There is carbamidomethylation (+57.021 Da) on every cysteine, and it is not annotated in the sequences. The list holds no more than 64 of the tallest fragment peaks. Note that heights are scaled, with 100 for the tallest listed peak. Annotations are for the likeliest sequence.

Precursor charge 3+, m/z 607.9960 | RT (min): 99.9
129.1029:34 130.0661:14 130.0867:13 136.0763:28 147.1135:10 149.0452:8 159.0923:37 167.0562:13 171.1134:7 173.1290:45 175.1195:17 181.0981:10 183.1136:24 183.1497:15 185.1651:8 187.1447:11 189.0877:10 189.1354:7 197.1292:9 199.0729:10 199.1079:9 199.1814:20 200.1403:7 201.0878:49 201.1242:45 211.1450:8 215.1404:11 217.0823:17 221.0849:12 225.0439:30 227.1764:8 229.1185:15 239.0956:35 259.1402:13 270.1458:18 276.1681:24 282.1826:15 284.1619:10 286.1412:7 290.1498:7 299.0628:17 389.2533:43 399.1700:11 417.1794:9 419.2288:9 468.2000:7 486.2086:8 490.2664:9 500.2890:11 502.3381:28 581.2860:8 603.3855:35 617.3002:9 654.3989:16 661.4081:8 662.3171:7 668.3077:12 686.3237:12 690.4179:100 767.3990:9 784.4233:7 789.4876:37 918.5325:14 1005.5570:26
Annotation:
171.1134	int. PT-CO
173.1290	a2
181.0981	int. PT-H2O
183.1136	b2-H2O
187.1447	int. TL-CO
189.0877	int. ST
189.1354	y1
197.1292	int. TL-H2O
199.0729	int. SE-H2O
199.1079	int. PT
199.1814	int. LI-CO
201.1242	b2
215.1404	int. TL
217.0823	int. SE
227.1764	int. LI
229.1185	int. EV
259.1402	y2-NH3
270.1458	b3-H2O
276.1681	y2
286.1412	int. SPT
389.2533	y3
417.1794	int. SPTM
502.3381	y4
603.3855	y5
617.3002	b6
686.3237	b7-H2O
690.4179	y6
789.4876	y7
918.5325	y8
1005.5570	y9
Assignment: ISSPTMSLSEVSTLISR[Methyl] (very likely)
PTMs: methylation on R17 | Chemical formula: C77H136N20O28S | Mass error: +5.9 ppm | Explained intensity: 55% | From protein: Exonuclease SbcC (KsCSTR_07100, Q1PZM2) | Residues: 244-260

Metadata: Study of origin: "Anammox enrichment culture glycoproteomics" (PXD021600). Organisms in this study: Candidatus Kuenenia stuttgartensis and Candidatus Brocadia sapporoensis. Recorded for this sample: material: enrichment culture biomass. Proteins were digested with trypsin. The spectra come from Q Exactive, and fragmentation was by HCD.